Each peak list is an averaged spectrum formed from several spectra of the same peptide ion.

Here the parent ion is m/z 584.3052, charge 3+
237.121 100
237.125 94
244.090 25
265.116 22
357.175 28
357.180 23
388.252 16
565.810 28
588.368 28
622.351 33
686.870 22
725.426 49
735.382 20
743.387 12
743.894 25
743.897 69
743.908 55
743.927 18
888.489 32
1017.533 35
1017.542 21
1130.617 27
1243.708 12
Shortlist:
1. TYNELLEYHTVLQK (prob. 0.99)
Calculated monoisotopic mass: 1749.8938 Da
Matched intensity: 68%
Cleavages seen: 9 of 13
Order taken from the database: T1-Y2, T10-V11, L12-K14
Marked peaks: 237.125 [a2], 244.090 [NE internal], 265.116 [b2], 357.175 [NEL internal], 388.252 [y3], 565.810 [y9(2+)], 588.368 [y5], 622.351 [y10(2+)], 686.870 [y11(2+)], 725.426 [y6], 735.382 [y12-NH3(2+)], 743.897 [y12(2+)], 888.489 [y7], 1017.533 [y8], 1130.617 [y9], 1243.708 [y10]

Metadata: Organism of origin: Zea mays. Acquired with CID fragmentation.